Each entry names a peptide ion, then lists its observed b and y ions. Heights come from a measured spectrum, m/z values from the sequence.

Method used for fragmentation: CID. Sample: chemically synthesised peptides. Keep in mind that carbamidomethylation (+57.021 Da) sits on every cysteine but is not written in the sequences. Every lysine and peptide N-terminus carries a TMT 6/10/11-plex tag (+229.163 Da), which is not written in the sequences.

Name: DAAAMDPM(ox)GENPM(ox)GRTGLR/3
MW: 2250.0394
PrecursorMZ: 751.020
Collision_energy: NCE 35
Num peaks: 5
509.267 5 y9^2+
689.349 2 b5
724.343 100 y13^2+
804.376 80 b6
806.430 5 y7

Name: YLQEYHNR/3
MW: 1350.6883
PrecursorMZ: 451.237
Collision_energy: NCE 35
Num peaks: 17
175.119 12 y1
213.614 30 y3^2+
289.162 34 y2
295.146 71 y4^2+
359.667 5 y5^2+
393.234 30 b1
423.696 5 y6^2+
426.221 100 y3
480.238 3 y7^2+
506.318 72 b2
532.274 17 b6^2+
589.284 85 y4
634.376 43 b3
718.327 40 y5
763.419 74 b4
846.385 2 y6
926.482 13 b5

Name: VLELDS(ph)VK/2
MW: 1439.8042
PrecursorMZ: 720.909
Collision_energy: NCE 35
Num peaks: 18
329.239 27 b1
376.276 84 y1
379.188 2 y4^2+
435.730 3 y5^2+
442.323 20 b2
475.344 75 y2
500.252 3 y6^2+
556.794 10 y7^2+
571.365 54 b3
642.343 59 y3
684.449 36 b4
757.369 5 y4
799.476 100 b5
870.453 19 y5
966.475 10 b6
999.496 13 y6
1065.543 12 b7
1112.580 13 y7

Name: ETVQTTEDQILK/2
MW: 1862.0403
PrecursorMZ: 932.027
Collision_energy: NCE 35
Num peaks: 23
359.213 17 b1
376.276 33 y1
460.260 22 b2
487.790 3 y6^2+
489.360 34 y2
559.329 27 b3
602.444 13 y3
687.387 38 b4
730.502 81 y4
788.435 19 b5
845.529 29 y5
889.483 10 b6
974.572 17 y6
1018.525 19 b7
1075.620 28 y7
1133.552 100 b8
1176.667 39 y8
1261.611 24 b9
1304.726 25 y9
1374.695 28 b10
1403.794 13 y10
1487.779 31 b11
1504.842 20 y11

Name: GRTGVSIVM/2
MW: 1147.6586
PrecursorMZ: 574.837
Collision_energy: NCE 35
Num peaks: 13
249.127 5 y2
301.185 1 b4^2+
350.719 3 b5^2+
394.235 26 b6^2+
443.293 4 b2
450.777 67 b7^2+
500.311 100 b8^2+
544.340 2 b3
548.311 1 y5
700.430 3 b5
787.462 5 b6
900.546 21 b7
999.615 6 b8

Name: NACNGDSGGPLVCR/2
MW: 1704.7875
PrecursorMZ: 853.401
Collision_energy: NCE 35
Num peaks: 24
335.150 5 y2
344.213 12 b1
415.250 9 b2
434.218 3 y3
547.302 3 y4
575.281 7 b3
644.355 7 y5
689.324 11 b4
701.376 5 y6
746.345 7 b5
758.398 8 y7
845.430 100 y8
861.372 74 b6
948.404 6 b7
960.457 3 y9
1005.426 6 b8
1017.478 9 y10
1062.447 14 b9
1131.521 8 y11
1272.584 9 b11
1291.552 11 y12
1362.589 13 y13
1371.652 13 b12
1531.683 7 b13

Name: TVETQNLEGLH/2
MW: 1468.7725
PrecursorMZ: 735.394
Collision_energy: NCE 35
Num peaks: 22
269.161 15 y2
326.182 72 y3
331.218 20 b1
430.286 27 b2
455.225 38 y4
456.233 20 y8^2+
520.754 23 y9^2+
559.329 88 b3
568.309 17 y5
570.288 10 y10^2+
660.377 45 b4
682.352 33 y6
788.435 47 b5
810.410 10 y7
902.478 80 b6
911.458 17 y8
1015.562 58 b7
1040.501 10 y9
1139.569 12 y10
1144.605 67 b8
1201.626 52 b9
1314.710 100 b10

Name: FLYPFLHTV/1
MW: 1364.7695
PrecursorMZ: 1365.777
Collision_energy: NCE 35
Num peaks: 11
469.277 1 y4
490.323 20 b2
653.386 70 b3
713.398 31 y6
750.439 5 b4
876.461 14 y7
897.507 48 b5
989.545 11 y8
1010.591 100 b6
1147.650 78 b7
1248.698 46 b8

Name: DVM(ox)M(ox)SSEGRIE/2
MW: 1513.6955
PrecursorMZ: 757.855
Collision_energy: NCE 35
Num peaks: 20
261.145 2 y2
345.197 53 b1
345.674 5 y6^2+
417.246 2 y3
444.266 21 b2
474.267 100 y4
585.760 2 y10^2+
591.301 12 b3
603.310 9 y5
627.786 60 b9^2+
684.328 51 b10^2+
690.342 14 y6
738.336 9 b4
777.374 14 y7
825.368 12 b5
912.400 9 b6
924.409 9 y8
1041.443 67 b7
1071.445 12 y9
1170.513 33 y10

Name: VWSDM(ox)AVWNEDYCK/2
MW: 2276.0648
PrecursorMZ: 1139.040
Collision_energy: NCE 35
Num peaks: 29
329.239 4 b1
376.276 12 y1
515.318 14 b2
536.306 10 y2
602.350 8 b3
699.370 98 y3
717.377 100 b4
780.855 2 y10^2+
814.397 22 y4
838.368 2 y11^2+
864.412 12 b5
935.449 21 b6
943.439 17 y5
974.924 4 y13^2+
1034.518 37 b7
1057.482 40 y6
1220.597 13 b8
1243.562 92 y7
1334.640 7 b9
1342.630 26 y8
1413.667 17 y9
1463.683 7 b10
1560.702 32 y10
1578.710 27 b11
1675.729 4 y11
1741.773 3 b12
1762.761 6 y12
1901.804 3 b13
1948.841 13 y13